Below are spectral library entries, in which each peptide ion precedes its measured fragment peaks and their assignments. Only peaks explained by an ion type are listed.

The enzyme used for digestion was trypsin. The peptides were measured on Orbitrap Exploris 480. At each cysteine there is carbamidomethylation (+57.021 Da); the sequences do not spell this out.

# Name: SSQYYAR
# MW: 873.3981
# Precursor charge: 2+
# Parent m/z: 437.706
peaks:
	mass=101.071;height=74 <Q immonium>
	mass=112.087;height=4 <R-NH3 immonium>
	mass=136.076;height=31 <Y immonium>
	mass=147.076;height=50 <a2>
	mass=157.061;height=11 <b2-H2O>
	mass=158.092;height=7 <y1-NH3>
	mass=175.071;height=24 <b2>
	mass=175.119;height=36 <y1>
	mass=198.088;height=4 <internal SQ-H2O>
	mass=216.098;height=12 <internal SQ>
	mass=229.130;height=12 <y2-NH3>
	mass=235.109;height=4 <internal YA>
	mass=246.155;height=29 <y2>
	mass=285.120;height=7 <b3-H2O>
	mass=299.139;height=6 <internal YY-CO>
	mass=303.129;height=3 <b3>
	mass=327.135;height=4 <internal YY>
	mass=385.183;height=6 <y6-H2O²⁺>
	mass=385.676;height=3 <y6-NH3²⁺>
	mass=392.192;height=6 <y3-NH3>
	mass=409.219;height=54 <y3>
	mass=555.257;height=5 <y4-NH3>
	mass=572.282;height=100 <y4>
	mass=683.314;height=38 <y5-NH3>
	mass=700.341;height=51 <y5>
	mass=769.362;height=5 <y6-H2O>
	mass=787.376;height=7 <y6>
ID confidence: 99%

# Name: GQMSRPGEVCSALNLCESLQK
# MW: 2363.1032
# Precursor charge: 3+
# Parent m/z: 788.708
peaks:
	mass=101.071;height=22 <Q immonium>
	mass=104.053;height=19 <M immonium>
	mass=129.102;height=78 <y1-H2O>
	mass=130.086;height=28 <y1-NH3>
	mass=133.043;height=74 <C(cam) immonium>
	mass=147.112;height=52 <y1>
	mass=155.082;height=16 <internal PG>
	mass=158.093;height=14 <a2>
	mass=169.060;height=43 <b2-NH3>
	mass=186.087;height=99 <b2>
	mass=200.139;height=19 <internal LN-CO>
	mass=228.135;height=29 <internal LN>
	mass=257.160;height=19 <y2-H2O>
	mass=258.143;height=42 <y2-NH3>
	mass=275.171;height=29 <y2>
	mass=284.124;height=23 <internal PGE>
	mass=290.082;height=15 <internal CE>
	mass=319.107;height=17 <internal CSA>
	mass=388.255;height=20 <y3>
	mass=471.725;height=20 <b9²⁺>
	mass=475.285;height=40 <y4>
	mass=551.746;height=14 <b10²⁺>
	mass=560.260;height=41 <b5>
	mass=595.260;height=18 <b11²⁺>
	mass=604.337;height=28 <y5>
	mass=621.774;height=14 <b12-H2O²⁺>
	mass=622.271;height=21 <b12-NH3²⁺>
	mass=630.775;height=24 <b12²⁺>
	mass=764.356;height=100 <y6>
	mass=815.384;height=16 <a8>
	mass=843.377;height=71 <b8>
	mass=859.432;height=16 <y7-H2O>
	mass=877.447;height=58 <y7>
	mass=942.445;height=65 <b9>
	mass=974.461;height=20 <y8-NH3>
	mass=991.484;height=100 <y8>
	mass=1090.013;height=16 <y19²⁺>
	mass=1102.479;height=14 <b10>
	mass=1104.564;height=46 <y9>
	mass=1189.519;height=17 <b11>
	mass=1232.556;height=22 <a12>
	mass=1260.547;height=35 <b12>
	mass=1373.621;height=14 <b13>
ID confidence: 99%

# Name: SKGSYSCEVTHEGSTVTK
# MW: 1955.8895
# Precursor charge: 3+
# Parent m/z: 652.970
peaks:
	mass=101.107;height=2 <K immonium>
	mass=102.055;height=3 <E immonium>
	mass=110.071;height=7 <H immonium>
	mass=129.102;height=100 <y1-H2O>
	mass=130.086;height=8 <y1-NH3>
	mass=136.076;height=11 <Y immonium>
	mass=147.113;height=11 <y1>
	mass=198.123;height=5 <b2-H2O>
	mass=199.108;height=2 <b2-NH3>
	mass=216.134;height=16 <b2>
	mass=230.149;height=5 <y2-H2O>
	mass=248.160;height=16 <y2>
	mass=251.101;height=2 <internal SY>
	mass=255.146;height=2 <b3-H2O>
	mass=273.156;height=2 <b3>
	mass=347.229;height=2 <y3>
	mass=429.721;height=5 <y8²⁺>
	mass=480.245;height=3 <y9²⁺>
	mass=592.336;height=7 <y6>
	mass=623.957;height=4 <y17³⁺>
	mass=646.967;height=3 <precursor-H2O³⁺>
	mass=674.315;height=3 <y12²⁺>
	mass=703.354;height=2 <y7-H2O>
	mass=717.826;height=8 <y13²⁺>
	mass=721.374;height=9 <y7>
	mass=796.827;height=4 <b15-H2O²⁺>
	mass=797.341;height=4 <b15-NH3²⁺>
	mass=799.356;height=7 <y14²⁺>
	mass=805.835;height=2 <b15²⁺>
	mass=842.881;height=3 <y15²⁺>
	mass=858.436;height=9 <y8>
	mass=862.380;height=4 <y16-H2O²⁺>
	mass=871.388;height=22 <y16²⁺>
	mass=899.356;height=3 <b8>
	mass=959.476;height=12 <y9>
	mass=998.416;height=2 <b9>
	mass=999.426;height=2 <b9 isotope>
	mass=1058.544;height=5 <y10>
	mass=1099.471;height=2 <b10>
	mass=1187.577;height=3 <y11>
	mass=1347.601;height=3 <y12>
	mass=1434.648;height=3 <y13>
ID confidence: 99%